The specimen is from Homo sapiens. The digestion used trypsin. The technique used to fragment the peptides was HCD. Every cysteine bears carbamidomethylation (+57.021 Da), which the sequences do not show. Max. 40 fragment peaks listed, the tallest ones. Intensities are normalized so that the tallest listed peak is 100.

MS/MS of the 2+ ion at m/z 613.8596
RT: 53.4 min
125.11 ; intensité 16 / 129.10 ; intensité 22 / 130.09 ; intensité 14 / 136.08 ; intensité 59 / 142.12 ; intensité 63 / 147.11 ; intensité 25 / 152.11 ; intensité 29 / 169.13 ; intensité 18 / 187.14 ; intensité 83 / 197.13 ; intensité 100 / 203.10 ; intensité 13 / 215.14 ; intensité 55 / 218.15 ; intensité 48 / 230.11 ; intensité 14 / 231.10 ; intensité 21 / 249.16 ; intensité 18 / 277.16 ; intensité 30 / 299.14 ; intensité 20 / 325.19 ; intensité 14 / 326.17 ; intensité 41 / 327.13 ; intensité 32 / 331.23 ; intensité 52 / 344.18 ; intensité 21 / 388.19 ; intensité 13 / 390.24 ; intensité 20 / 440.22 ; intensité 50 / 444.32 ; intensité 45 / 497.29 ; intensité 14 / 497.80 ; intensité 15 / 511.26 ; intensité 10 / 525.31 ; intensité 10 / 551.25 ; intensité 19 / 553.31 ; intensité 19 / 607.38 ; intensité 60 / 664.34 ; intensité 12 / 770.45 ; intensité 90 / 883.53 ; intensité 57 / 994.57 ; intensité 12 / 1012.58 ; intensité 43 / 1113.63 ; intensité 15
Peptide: LTQ[Deamidated]LYYLLAK
Assignment confidence: firm
Could also be: none found
Elemental formula: C60H95N11O16
Precursor error: +7.2 ppm
Explained intensity: 80%
Bond coverage: 9 of 9
Protein: ADP-ribosylhydrolase ARH1 (ADPRH, P54922)
Organism: Homo sapiens
Ion assignments: 197.13 (b(2)-H2O); 770.45 (y(6)); 187.14 (a(2)); 607.38 (y(5)); 136.08 (imm Y); 883.53 (y(7)); 215.14 (b(2)); 331.23 (y(3)); 440.22 (int(LYY)); 218.15 (y(2)); 444.32 (y(4)); 1012.58 (y(8)); 326.17 (b(3)-H2O); 327.13 (int(YY)); 277.16 (int(LY)); 147.11 (y(1)); 129.10 (y(1)-H2O); 231.10 (int(TQ[Deamidated])); 344.18 (b(3)); 299.14 (int(YY-CO)); 390.24 (int(YLL)); 553.31 (int(LYYL)); 249.16 (int(LY-CO)); 1113.63 (y(9)); 130.09 (y(1)-NH3); 203.10 (int(TQ[Deamidated]-CO))